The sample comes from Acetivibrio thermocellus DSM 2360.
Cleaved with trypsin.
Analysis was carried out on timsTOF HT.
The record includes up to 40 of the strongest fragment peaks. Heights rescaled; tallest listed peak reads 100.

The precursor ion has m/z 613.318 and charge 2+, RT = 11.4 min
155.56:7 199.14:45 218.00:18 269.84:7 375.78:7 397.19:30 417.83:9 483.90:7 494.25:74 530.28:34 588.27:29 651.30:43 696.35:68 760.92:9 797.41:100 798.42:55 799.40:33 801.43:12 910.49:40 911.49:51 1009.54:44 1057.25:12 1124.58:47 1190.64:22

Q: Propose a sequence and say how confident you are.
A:
#1 TDVLTLGESYK, 99%

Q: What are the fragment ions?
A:
696.35	y6
797.41	y7
910.49	y8
1009.54	y9
1124.58	y10
530.28	b5

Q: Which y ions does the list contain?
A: y6, y7, y8, y9 and y10.

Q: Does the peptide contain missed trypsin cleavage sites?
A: No missed sites.

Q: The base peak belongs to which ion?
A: m/z 797.41 is identified as y7, representing the last 7 residues (TLGESYK), charge 1+.